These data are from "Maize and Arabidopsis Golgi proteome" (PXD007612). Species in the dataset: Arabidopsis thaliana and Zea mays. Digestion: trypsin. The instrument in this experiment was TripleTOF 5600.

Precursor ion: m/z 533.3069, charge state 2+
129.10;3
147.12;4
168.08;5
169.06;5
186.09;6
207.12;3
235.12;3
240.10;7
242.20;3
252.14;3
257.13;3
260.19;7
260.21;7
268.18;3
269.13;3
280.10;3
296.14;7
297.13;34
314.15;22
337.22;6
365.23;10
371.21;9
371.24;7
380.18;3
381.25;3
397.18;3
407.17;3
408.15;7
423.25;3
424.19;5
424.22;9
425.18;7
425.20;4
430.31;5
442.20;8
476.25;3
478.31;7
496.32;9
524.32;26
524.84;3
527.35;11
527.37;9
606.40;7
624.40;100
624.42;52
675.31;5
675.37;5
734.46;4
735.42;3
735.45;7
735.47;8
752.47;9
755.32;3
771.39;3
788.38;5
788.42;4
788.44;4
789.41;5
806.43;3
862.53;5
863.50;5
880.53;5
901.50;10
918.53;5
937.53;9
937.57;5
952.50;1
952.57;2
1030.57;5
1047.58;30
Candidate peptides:
- QGQQPPGILK, 99%
Molecular formula: C47H80N14O14
Theoretical neutral mass: 1064.5978 Da
Precursor error: +1.3 ppm
Intensity explained: 56%
Order not shown by the fragments: G7-I8
Peak annotations: {"y1-H2O": 129.10, "y1": 147.12, "b2-H2O": 168.08, "b2-NH3": 169.06, "b2": 186.09, "internal PPG": 252.14, "internal QQ": 257.13, "y2": 260.19, "b3-H2O": 296.14, "b3-NH3": 297.13, "b3": 314.15, "internal PGIL": 381.25, "b4-H2O": 424.19, "b4-NH3": 425.18, "y4": 430.31, "b4": 442.20, "internal PPGIL": 478.31, "prec-H2O++": 524.32, "y5": 527.35, "y6": 624.40, "b7-H2O": 675.31, "y7-NH3": 735.45, "y7": 752.47, "b8-H2O": 788.42, "b8-NH3": 789.41, "b8": 806.43, "y8-NH3": 863.50, "y8": 880.53, "b9-H2O": 901.50, "y9": 937.53}